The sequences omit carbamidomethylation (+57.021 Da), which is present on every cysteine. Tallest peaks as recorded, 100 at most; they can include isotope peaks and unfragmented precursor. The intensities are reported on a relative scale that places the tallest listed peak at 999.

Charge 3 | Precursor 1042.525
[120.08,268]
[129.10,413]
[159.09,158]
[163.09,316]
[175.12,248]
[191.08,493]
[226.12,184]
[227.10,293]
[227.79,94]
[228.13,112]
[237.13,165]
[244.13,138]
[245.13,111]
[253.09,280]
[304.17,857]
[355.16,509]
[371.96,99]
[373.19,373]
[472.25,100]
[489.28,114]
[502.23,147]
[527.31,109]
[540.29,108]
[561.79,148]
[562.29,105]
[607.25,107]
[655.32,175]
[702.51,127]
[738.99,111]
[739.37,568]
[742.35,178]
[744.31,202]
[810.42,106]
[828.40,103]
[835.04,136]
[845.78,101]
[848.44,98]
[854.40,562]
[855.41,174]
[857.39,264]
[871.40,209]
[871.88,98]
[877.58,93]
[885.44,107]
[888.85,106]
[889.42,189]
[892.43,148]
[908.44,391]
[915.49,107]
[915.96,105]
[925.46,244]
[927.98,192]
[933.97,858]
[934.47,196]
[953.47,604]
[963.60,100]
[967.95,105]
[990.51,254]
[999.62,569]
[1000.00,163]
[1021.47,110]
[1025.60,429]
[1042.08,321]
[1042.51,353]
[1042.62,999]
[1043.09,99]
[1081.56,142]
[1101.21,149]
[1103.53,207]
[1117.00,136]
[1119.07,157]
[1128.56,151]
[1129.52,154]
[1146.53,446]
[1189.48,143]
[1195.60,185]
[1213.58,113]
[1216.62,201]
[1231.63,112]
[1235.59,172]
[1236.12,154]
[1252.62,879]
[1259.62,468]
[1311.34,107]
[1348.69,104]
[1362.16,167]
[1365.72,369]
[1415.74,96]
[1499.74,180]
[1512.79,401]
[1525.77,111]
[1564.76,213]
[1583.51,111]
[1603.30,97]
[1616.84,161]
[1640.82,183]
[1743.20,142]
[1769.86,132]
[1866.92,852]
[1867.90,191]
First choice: [Carbamyl]-FLVHDSFWALPEQFLGNKVDSYGGSLR
Conf.: 0.99
Runners-up: none found
Modified residues: carbamylation on the N-terminus | Monoisotopic mass: 3124.5407 Da | Intensity explained: 59% | From protein: Basement membrane-specific heparan sulfate proteoglycan core protein (HSPG2, P98160) | Observed mass: 3124.553 Da | Stretches of unproven order: W8-A9, S21-Y22, G23-L26
Interpreted peaks:
120.08: immonium F
159.09: immonium W
163.09: a1
175.12: y1
191.08: b1
227.10: internal PE
237.13: internal VH
253.09: internal HD
304.17: b2
355.16: internal PEQ
472.25: y5-NH3
489.28: y5
502.23: internal PEQF
540.29: b4
655.32: b5
739.37: y7
742.35: b6
854.40: y8
855.41: y8 iso1
871.40: b7-H2O
885.44: y16(2+)
889.42: b7
908.44: y24(3+)
925.46: y17-NH3(2+)
933.97: y17(2+)
934.47: y17(2+) iso1
953.47: y9
990.51: y18(2+)
1042.51: prec(3+)
1081.56: y10
1119.07: y20(2+)
1146.53: b9
1195.60: y11
1231.63: a10
1235.59: y12-NH3
1236.12: y22(2+)
1252.62: y12
1259.62: b10
1348.69: y13-NH3
1362.16: y24(2+)
1365.72: y13
1512.79: y14
1640.82: y15
1769.86: y16
1866.92: y17

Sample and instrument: Material from Homo sapiens was analysed. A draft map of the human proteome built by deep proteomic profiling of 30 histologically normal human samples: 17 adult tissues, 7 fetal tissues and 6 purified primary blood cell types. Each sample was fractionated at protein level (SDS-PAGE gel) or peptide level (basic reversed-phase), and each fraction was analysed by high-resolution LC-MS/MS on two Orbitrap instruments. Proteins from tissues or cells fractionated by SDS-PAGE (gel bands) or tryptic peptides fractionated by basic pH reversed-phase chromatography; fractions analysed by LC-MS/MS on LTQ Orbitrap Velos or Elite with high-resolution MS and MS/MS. Proteins were subjected to digestion with trypsin. Fragmentation mode: HCD.